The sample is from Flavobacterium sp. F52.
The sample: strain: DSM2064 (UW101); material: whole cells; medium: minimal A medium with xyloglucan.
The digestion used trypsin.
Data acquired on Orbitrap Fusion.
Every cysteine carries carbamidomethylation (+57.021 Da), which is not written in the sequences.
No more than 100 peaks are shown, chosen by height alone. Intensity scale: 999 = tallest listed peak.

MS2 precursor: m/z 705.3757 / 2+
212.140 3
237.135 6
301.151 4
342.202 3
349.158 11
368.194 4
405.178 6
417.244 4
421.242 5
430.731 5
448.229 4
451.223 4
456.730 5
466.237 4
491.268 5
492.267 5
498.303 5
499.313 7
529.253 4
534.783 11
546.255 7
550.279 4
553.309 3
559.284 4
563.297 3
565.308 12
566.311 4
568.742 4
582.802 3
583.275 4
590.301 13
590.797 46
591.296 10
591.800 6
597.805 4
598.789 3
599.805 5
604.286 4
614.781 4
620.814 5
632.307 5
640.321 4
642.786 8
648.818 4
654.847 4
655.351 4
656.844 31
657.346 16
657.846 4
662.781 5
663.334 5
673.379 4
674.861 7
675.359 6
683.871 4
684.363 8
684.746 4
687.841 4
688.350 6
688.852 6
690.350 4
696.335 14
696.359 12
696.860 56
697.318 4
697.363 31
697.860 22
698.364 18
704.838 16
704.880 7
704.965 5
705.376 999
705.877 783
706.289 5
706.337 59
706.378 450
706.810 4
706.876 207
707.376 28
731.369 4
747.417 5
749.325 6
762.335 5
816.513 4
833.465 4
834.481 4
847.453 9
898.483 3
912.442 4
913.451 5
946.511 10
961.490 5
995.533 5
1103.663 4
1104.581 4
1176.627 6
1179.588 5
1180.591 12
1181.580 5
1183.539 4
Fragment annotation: 550.28 is y(4), 912.44 is y(7), 456.73 is y(7) 2+, 534.78 is y(8) 2+, 342.20 is b(3), 498.30 is b(4), 430.73 is b(7) 2+, 1104.58 is b(9), 1179.59 is y(9)-H2O, 1180.59 is y(9)-NH3, 590.30 is y(9)-H2O 2+, 590.80 is y(9)-NH3 2+, 640.32 is y(10)-NH3 2+, 696.36 is p-H2O 2+, 696.86 is p-NH3 2+, 705.38 is p 2+, 591.30 is y(9)-NH3 2+ 13C, 591.80 is y(9)-NH3 2+ 13C2, 697.36 is p-NH3 2+ 13C, 697.86 is p-NH3 2+ 13C2, 698.36 is p-NH3 2+ 13C3, 705.88 is p 2+ 13C, 706.38 is p 2+ 13C2, 706.88 is p 2+ 13C3
Best candidate: IVERPQHMLMR
Confidence in the match: 90%
Molecular formula: C60H104N20O15S2 | Calculated monoisotopic mass: 1408.7431 Da | Precursor mass error: -4.5 ppm | Intensity explained: 84% | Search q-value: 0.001 | Observed mass: 1408.737 Da | Stretches of unproven order: I1-E3, P5-H7, M8-L9, M10-R11